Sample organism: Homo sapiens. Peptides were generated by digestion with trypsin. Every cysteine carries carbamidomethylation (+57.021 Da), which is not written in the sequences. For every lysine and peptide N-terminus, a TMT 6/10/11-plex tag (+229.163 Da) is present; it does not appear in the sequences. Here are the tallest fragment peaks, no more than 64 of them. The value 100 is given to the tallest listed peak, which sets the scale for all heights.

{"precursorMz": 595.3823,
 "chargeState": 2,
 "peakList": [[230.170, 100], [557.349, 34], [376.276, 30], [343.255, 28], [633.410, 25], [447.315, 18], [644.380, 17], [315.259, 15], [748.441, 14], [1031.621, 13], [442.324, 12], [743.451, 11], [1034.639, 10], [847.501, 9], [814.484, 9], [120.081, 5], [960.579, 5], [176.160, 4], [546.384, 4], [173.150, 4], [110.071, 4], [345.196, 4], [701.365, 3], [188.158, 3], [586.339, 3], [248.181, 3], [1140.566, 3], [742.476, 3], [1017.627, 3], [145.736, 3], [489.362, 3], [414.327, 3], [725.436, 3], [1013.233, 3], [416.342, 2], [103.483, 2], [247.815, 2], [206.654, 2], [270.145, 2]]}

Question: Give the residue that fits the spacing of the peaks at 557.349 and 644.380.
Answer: Gap: 87.031 | Match: serine (S) | Residue mass: 87.032

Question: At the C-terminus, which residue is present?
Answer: K, that is, lysine.

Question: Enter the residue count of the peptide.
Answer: The peptide is 7 residues long.

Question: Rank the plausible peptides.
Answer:
1. LVDSVAK 99%

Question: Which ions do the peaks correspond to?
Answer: [(230.170, "intact tag"), (557.349, "b3"), (376.276, "y1"), (343.255, "b1"), (633.410, "y4"), (447.315, "y2"), (644.380, "b4"), (315.259, "a1"), (748.441, "y5"), (442.324, "b2"), (743.451, "b5"), (847.501, "y6"), (814.484, "b6"), (546.384, "y3"), (414.327, "a2"), (725.436, "b5-H2O")]

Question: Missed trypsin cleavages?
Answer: No site was missed.